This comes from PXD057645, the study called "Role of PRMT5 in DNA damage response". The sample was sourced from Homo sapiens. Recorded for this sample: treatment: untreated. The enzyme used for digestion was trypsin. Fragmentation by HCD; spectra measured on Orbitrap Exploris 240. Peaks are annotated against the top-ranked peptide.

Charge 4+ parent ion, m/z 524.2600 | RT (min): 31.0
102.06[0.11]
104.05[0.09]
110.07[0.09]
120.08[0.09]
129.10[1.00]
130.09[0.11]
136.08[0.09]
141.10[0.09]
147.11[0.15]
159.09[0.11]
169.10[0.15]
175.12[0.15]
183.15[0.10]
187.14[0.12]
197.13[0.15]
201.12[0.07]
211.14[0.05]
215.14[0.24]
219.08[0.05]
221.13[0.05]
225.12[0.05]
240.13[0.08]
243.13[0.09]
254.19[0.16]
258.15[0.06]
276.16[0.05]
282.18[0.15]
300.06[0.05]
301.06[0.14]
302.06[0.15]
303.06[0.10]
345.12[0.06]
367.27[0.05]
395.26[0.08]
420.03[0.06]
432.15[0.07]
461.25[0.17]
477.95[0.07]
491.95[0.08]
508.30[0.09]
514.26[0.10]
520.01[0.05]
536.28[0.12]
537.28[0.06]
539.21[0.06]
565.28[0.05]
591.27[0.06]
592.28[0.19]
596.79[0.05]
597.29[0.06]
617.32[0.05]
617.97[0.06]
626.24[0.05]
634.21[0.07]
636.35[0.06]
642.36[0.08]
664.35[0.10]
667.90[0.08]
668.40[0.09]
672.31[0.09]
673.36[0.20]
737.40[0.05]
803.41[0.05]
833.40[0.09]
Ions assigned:
y1 +R: 175.12
y4 +SQA: 461.25
y5 +M: 592.28
y13 2+: 803.41
y15 3+ +DM: 617.97
b2 +EL: 243.13
y9-H2O 2+: 537.28
b2-H2O: 225.12
a1: 102.06
a2: 215.14
prec-NH3 4+: 520.01
immonium M: 104.05
What it could be:
1. ELDMKEKELEEKMSQAR (90%)
Molecular formula: C86H148N24O32S2 | Calculated mass: 2093.0133 Da | Matched intensity: 19% | Bonds covered: 5 of 16 | From protein: Structural maintenance of chromosomes protein 6 (SMC6, Q96SB8) | Protein's organism: Homo sapiens